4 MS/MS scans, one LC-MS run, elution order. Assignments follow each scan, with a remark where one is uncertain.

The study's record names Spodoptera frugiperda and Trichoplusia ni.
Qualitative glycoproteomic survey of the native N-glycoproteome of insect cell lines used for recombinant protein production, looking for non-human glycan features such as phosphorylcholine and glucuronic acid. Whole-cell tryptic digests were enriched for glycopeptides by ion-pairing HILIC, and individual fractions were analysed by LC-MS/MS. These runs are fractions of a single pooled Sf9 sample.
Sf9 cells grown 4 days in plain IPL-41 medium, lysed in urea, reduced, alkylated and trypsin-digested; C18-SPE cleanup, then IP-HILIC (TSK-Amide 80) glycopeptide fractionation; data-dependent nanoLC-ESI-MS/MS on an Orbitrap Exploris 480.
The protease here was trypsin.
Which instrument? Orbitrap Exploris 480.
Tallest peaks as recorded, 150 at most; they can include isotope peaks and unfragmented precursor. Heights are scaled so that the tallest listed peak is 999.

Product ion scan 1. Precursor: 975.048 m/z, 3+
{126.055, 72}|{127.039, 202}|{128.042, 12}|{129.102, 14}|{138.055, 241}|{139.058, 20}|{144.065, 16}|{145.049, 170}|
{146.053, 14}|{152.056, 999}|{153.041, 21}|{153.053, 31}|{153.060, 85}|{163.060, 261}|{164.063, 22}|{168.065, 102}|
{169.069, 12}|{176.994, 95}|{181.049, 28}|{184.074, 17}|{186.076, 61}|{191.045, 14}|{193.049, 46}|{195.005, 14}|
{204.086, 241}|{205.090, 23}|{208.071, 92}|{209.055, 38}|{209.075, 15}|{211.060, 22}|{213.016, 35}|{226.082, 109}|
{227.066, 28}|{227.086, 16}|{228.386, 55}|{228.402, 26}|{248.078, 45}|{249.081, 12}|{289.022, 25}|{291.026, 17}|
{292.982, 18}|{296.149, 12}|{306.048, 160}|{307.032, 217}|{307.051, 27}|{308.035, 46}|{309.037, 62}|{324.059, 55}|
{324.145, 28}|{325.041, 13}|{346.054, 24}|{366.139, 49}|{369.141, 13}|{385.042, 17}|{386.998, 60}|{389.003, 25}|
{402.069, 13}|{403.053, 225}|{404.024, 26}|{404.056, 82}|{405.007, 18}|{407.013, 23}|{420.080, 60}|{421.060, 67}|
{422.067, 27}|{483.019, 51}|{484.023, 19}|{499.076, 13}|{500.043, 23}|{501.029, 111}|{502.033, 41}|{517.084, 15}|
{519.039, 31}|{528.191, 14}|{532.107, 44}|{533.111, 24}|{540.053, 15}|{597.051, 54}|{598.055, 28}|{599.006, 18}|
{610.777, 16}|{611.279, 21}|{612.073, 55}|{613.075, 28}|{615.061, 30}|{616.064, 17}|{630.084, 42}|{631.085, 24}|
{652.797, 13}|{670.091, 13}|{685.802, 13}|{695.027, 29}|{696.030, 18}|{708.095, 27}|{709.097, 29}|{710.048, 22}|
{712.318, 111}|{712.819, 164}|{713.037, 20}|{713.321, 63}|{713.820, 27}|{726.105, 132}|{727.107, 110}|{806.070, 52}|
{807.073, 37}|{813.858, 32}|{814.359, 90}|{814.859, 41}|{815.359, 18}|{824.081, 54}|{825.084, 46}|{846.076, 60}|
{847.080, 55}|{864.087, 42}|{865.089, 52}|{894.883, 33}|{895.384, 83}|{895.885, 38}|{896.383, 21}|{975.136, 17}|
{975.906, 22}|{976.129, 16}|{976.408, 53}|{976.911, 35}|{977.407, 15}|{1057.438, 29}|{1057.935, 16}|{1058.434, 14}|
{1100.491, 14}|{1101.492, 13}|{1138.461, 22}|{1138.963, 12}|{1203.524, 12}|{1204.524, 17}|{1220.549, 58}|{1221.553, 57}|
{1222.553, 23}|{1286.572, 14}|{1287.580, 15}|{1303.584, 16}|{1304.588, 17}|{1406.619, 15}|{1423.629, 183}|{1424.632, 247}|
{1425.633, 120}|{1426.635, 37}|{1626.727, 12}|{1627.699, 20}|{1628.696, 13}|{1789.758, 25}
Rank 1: unidentified

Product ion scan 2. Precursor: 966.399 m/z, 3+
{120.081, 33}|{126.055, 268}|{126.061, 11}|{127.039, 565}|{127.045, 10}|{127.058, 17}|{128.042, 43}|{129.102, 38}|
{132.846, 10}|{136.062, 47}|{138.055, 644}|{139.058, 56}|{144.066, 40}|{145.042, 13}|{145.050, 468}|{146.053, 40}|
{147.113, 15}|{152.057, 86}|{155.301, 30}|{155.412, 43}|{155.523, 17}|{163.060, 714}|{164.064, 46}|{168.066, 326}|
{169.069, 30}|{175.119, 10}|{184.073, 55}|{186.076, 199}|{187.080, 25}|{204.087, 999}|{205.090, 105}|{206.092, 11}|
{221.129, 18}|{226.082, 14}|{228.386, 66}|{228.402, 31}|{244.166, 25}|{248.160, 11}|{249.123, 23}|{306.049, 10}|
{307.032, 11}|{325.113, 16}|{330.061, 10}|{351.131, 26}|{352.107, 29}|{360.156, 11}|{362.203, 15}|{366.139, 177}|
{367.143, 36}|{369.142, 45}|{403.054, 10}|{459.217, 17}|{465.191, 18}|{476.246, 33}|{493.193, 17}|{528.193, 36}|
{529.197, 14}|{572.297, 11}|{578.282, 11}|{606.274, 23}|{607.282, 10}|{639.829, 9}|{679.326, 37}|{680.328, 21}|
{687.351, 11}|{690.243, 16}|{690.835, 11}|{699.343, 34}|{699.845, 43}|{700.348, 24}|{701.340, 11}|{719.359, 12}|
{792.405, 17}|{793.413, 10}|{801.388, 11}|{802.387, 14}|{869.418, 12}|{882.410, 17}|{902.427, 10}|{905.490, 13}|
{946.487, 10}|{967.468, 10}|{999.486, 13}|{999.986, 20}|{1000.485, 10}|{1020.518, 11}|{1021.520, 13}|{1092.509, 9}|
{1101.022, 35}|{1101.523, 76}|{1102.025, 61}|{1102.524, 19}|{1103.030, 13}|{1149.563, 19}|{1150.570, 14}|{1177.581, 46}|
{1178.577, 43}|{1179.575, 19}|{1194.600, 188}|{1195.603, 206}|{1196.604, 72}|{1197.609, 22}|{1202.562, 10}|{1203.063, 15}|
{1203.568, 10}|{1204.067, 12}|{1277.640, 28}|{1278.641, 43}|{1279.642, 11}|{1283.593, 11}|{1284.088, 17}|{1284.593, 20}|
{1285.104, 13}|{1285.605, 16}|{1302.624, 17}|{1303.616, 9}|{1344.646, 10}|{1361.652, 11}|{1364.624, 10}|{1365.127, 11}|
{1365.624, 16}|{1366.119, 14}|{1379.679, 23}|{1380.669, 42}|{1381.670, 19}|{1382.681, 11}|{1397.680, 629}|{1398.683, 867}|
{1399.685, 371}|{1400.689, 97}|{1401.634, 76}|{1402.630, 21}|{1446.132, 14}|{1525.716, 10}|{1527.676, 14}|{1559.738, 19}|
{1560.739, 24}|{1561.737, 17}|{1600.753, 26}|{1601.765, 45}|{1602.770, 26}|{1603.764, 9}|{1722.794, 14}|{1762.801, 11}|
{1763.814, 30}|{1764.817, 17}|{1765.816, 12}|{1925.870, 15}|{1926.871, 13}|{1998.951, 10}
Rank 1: FTEDLIN[Glycan:HexNAc2Hex8]NTK
Estimated probability: 0.90
Other possibilities: nothing close
PTMs: an N-glycan of composition HexNAc2Hex8 on N7 | Monoisotopic mass: 2896.1742 Da | Taxon: Spodoptera frugiperda
What each peak is:
| m/z | ion |
|---|---|
| 147.113 | y1 |
| 248.160 | y2 |
| 362.203 | y3 |
| 476.246 | y4 |
| 946.487 | y8 |
| 249.123 | b2 |
| 493.193 | b4 |
| 606.274 | b5 |
| 719.359 | b6 |
| 129.102 | y1-H2O |
| 459.217 | y4-NH3 |
| 360.156 | b3-H2O |
| 221.129 | a2 |
| 578.282 | a5 |
| 138.055 | HexNAc fragment |
| 144.066 | HexNAc fragment |
| 168.066 | HexNAc-2H2O |
| 186.076 | HexNAc-H2O |
| 204.087 | HexNAc |
| 366.139 | HexHexNAc |
| 528.193 | Hex2HexNAc |
| 699.343 | Y1(2+) |
| 1194.600 | Y0 |
| 1397.680 | Y1 |
| 1600.753 | Y2 |
| 1762.801 | Y3 |
| 120.081 | F immonium |
| 139.058 | HexNAc fragment M+1 |
| 169.069 | HexNAc-2H2O M+1 |
| 187.080 | HexNAc-H2O M+1 |
| 205.090 | HexNAc M+1 |
| 206.092 | HexNAc M+2 |
| 367.143 | HexHexNAc M+1 |
| 529.197 | Hex2HexNAc M+1 |
| 607.282 | b5 M+1 |
| 699.845 | Y1(2+) M+1 |
| 700.348 | Y1(2+) M+2 |
| 1195.603 | Y0 M+1 |
| 1196.604 | Y0 M+2 |
| 1197.609 | Y0 M+3 |
| 1398.683 | Y1 M+1 |
| 1399.685 | Y1 M+2 |
| 1400.689 | Y1 M+3 |
| 1601.765 | Y2 M+1 |
| 1602.770 | Y2 M+2 |
| 1603.764 | Y2 M+3 |

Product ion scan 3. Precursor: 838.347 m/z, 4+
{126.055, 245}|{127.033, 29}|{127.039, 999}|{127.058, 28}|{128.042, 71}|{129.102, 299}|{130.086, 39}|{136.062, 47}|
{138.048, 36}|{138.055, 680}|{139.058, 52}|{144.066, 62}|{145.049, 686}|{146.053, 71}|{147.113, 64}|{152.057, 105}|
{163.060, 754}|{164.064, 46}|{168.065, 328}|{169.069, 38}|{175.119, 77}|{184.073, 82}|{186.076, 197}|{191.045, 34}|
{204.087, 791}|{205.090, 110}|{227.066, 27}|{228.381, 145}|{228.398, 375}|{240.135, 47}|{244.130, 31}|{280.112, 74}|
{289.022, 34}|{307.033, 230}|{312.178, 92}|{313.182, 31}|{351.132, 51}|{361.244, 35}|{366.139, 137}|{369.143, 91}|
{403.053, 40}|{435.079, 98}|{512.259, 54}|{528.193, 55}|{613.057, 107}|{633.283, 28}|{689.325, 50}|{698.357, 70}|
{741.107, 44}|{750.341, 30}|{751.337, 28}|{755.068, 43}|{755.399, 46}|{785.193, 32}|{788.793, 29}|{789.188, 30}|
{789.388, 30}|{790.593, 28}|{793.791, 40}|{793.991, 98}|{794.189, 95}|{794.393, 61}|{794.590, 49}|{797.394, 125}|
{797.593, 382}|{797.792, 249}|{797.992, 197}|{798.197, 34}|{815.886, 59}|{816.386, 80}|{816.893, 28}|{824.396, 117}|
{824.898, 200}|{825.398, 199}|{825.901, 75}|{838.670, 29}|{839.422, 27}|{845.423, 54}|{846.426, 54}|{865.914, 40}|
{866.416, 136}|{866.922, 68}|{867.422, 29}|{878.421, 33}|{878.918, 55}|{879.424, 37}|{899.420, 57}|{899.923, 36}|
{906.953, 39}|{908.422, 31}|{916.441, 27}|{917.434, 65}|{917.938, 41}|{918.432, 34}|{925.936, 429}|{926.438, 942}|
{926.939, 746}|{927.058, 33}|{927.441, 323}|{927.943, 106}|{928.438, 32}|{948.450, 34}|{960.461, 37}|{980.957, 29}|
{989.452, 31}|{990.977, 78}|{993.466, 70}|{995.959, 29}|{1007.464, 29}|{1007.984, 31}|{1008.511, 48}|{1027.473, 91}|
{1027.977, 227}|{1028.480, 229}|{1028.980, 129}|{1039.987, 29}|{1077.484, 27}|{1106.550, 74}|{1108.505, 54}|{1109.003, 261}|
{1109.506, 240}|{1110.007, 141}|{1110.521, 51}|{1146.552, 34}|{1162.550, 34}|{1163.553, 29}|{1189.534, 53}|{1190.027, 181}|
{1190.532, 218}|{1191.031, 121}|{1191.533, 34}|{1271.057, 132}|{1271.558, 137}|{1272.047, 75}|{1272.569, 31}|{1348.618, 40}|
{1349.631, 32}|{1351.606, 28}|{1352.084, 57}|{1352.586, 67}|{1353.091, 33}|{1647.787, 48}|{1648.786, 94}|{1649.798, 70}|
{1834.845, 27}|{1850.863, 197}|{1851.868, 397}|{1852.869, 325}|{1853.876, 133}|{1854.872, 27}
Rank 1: TGSEKWN[Glycan:HexNAc2Hex8]FSVAEHR
Estimated probability: 0.90
Other possibilities: nothing close
PTMs: an N-glycan of composition HexNAc2Hex8 on N7 | Monoisotopic mass: 3349.3615 Da
What each peak is:
| m/z | ion |
|---|---|
| 175.119 | y1 |
| 312.178 | y2 |
| 512.259 | y4 |
| 698.357 | y6 |
| 845.423 | y7 |
| 689.325 | b6 |
| 138.055 | HexNAc fragment |
| 144.066 | HexNAc fragment |
| 168.065 | HexNAc-2H2O |
| 186.076 | HexNAc-H2O |
| 204.087 | HexNAc |
| 366.139 | HexHexNAc |
| 528.193 | Hex2HexNAc |
| 824.396 | Y0(2+) |
| 925.936 | Y1(2+) |
| 1027.473 | Y2(2+) |
| 1108.505 | Y3(2+) |
| 1189.534 | Y4(2+) |
| 1647.787 | Y0 |
| 1850.863 | Y1 |
| 139.058 | HexNAc fragment M+1 |
| 169.069 | HexNAc-2H2O M+1 |
| 205.090 | HexNAc M+1 |
| 313.182 | y2 M+1 |
| 824.898 | Y0(2+) M+1 |
| 825.398 | Y0(2+) M+2 |
| 825.901 | Y0(2+) M+3 |
| 846.426 | y7 M+1 |
| 926.438 | Y1(2+) M+1 |
| 926.939 | Y1(2+) M+2 |
| 927.441 | Y1(2+) M+3 |
| 1648.786 | Y0 M+1 |
| 1649.798 | Y0 M+2 |
| 1851.868 | Y1 M+1 |
| 1852.869 | Y1 M+2 |
| 1853.876 | Y1 M+3 |

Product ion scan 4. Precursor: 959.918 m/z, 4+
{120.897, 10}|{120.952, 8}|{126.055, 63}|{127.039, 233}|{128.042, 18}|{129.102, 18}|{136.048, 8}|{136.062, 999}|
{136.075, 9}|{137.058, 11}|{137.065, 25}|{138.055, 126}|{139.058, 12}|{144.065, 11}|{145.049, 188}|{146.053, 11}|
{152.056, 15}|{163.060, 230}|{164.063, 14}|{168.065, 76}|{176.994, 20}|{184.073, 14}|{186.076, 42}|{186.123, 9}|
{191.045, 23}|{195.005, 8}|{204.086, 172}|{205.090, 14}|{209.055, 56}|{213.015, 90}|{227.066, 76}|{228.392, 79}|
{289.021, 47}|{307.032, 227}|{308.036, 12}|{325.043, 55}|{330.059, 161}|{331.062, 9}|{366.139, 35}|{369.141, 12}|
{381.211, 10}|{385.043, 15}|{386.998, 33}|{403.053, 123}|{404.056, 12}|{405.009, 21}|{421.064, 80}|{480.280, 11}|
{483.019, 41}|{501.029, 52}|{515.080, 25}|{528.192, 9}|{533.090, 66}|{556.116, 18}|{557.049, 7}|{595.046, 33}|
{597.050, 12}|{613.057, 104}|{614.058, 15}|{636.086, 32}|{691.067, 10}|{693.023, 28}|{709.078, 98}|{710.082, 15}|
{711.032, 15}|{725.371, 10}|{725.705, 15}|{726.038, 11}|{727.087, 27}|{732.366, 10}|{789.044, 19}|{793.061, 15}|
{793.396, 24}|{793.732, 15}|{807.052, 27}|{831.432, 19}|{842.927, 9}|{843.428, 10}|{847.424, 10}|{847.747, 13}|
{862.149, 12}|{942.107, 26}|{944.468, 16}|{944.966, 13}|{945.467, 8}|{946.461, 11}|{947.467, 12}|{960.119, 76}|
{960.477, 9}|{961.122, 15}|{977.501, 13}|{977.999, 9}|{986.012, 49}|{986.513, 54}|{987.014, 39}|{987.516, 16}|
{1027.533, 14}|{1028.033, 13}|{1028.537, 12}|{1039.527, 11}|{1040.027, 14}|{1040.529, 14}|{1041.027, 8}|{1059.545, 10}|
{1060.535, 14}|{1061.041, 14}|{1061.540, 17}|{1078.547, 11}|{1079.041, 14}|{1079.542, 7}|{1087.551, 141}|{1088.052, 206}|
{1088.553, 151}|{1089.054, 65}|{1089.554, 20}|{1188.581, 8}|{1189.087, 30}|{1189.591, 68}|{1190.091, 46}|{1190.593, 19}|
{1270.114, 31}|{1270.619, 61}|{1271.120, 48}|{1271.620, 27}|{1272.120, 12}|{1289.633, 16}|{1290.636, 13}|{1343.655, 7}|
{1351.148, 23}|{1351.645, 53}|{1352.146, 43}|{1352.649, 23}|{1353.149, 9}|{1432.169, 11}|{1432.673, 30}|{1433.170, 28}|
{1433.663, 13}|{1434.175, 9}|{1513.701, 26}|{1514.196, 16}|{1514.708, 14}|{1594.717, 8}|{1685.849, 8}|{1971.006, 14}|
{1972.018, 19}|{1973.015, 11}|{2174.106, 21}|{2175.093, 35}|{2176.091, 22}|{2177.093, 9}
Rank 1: GKTPAN[Glycan:HexNAc2Hex9]LTEIDVHDVAYK via the M+1 peak
Estimated probability: 0.90
Other possibilities: nothing close
PTMs: an N-glycan of composition HexNAc2Hex9 on N6 | Monoisotopic mass: 3834.6451 Da | Taxon: Spodoptera frugiperda
What each peak is:
| m/z | ion |
|---|---|
| 480.280 | y4 |
| 732.366 | y6 |
| 831.432 | y7 |
| 946.461 | y8 |
| 1289.633 | y11 |
| 129.102 | y1-H2O |
| 138.055 | HexNAc fragment |
| 144.065 | HexNAc fragment |
| 168.065 | HexNAc-2H2O |
| 186.076 | HexNAc-H2O |
| 204.086 | HexNAc |
| 366.139 | HexHexNAc |
| 595.046 | Y2(4+) |
| 793.061 | Y2(3+) |
| 986.012 | Y0(2+) |
| 1087.551 | Y1(2+) |
| 1189.087 | Y2(2+) |
| 1270.114 | Y3(2+) |
| 1351.148 | Y4(2+) |
| 1432.169 | Y5(2+) |
| 1971.006 | Y0 |
| 2174.106 | Y1 |
| 139.058 | HexNAc fragment M+1 |
| 205.090 | HexNAc M+1 |
| 793.396 | Y2(3+) M+1 |
| 793.732 | Y2(3+) M+2 |
| 947.467 | y8 M+1 |
| 986.513 | Y0(2+) M+1 |
| 987.014 | Y0(2+) M+2 |
| 987.516 | Y0(2+) M+3 |
| 1088.052 | Y1(2+) M+1 |
| 1088.553 | Y1(2+) M+2 |
| 1089.054 | Y1(2+) M+3 |
| 1189.591 | Y2(2+) M+1 |
| 1190.091 | Y2(2+) M+2 |
| 1190.593 | Y2(2+) M+3 |
| 1270.619 | Y3(2+) M+1 |
| 1271.120 | Y3(2+) M+2 |
| 1271.620 | Y3(2+) M+3 |
| 1290.636 | y11 M+1 |
| 1351.645 | Y4(2+) M+1 |
| 1352.146 | Y4(2+) M+2 |
| 1352.649 | Y4(2+) M+3 |
| 1432.673 | Y5(2+) M+1 |
| 1433.170 | Y5(2+) M+2 |
| 1433.663 | Y5(2+) M+3 |
| 1972.018 | Y0 M+1 |
| 1973.015 | Y0 M+2 |
| 2175.093 | Y1 M+1 |
| 2176.091 | Y1 M+2 |
| 2177.093 | Y1 M+3 |